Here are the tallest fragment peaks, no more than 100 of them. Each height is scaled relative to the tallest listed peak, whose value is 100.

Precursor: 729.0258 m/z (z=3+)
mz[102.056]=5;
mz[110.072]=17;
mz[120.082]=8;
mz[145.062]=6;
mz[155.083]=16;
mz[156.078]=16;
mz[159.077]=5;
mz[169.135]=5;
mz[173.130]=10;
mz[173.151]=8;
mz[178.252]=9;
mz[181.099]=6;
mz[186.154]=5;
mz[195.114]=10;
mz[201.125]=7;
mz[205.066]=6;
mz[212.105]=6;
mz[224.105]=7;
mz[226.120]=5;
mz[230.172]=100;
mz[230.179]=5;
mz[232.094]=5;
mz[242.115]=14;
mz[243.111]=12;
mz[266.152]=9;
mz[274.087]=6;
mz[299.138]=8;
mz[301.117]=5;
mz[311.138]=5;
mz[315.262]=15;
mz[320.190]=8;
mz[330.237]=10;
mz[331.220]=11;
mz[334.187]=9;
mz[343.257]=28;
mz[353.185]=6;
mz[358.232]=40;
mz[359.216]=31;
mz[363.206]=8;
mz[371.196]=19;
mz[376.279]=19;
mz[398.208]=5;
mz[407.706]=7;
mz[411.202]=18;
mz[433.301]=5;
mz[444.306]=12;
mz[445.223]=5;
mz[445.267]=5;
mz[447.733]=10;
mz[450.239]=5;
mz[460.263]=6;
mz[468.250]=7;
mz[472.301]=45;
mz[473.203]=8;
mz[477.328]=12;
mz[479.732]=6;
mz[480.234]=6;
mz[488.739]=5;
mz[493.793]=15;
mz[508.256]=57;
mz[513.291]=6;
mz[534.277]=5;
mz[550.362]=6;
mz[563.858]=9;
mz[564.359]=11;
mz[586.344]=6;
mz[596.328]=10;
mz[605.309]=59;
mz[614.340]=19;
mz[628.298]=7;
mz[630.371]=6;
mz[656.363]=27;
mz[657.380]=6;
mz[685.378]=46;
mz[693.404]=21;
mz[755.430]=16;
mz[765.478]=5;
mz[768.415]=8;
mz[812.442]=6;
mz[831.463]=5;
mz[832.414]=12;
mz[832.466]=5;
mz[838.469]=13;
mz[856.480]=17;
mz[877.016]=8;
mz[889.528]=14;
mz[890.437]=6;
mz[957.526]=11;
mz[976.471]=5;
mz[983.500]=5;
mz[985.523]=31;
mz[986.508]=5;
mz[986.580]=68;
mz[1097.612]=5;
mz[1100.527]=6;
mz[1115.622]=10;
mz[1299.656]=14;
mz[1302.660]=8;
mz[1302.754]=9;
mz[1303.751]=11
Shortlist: {"[TMT6plex]-EPGTAM[Oxidation]GSATVEGFPPPASH": 0.99}
Modified residues: a TMT 6/10/11-plex tag on the N-terminus and oxidation on M6
Chemical formula: C92[13C]4H146N23[15N]O32S
Mass error: +8.9 ppm
Matched intensity: 36%
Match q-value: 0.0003
Source protein: Prokaryotic membrane lipoprotein lipid attachment site profile (Dhaf_1288, B8G226)
Peptide ends: one end was not made by the enzyme
Assignments:
- tag ion, 230.172
- y6, 605.309
- y5, 508.256
- b5, 685.378
- b1, 359.216
- b4, 614.340
- y4, 411.202
- imm. H, 110.072
- y1, 156.078
- b6, 832.414
- y2, 243.111
- a1, 331.220
- b4-H2O, 596.328
- int(PPA), 266.152
- int(PPPA), 363.206
- imm. F, 120.082
- b6-CH4SO, 768.415
- int(PPAS), 353.185
- b3, 513.291
- a4, 586.344
- a5, 657.380
- b8, 976.471
- int(PPPAS), 450.239
- imm. E, 102.056

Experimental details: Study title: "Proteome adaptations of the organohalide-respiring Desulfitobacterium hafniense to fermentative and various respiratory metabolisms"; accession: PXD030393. The material is from Desulfitobacterium hafniense DCB-2. Experimental condition: strain: DCB-2; material: cells; extract: OFF-Gel peptide fraction; fraction: 02. Protease: trypsin. MS instrument: Orbitrap Fusion Lumos | fragmentation: HCD.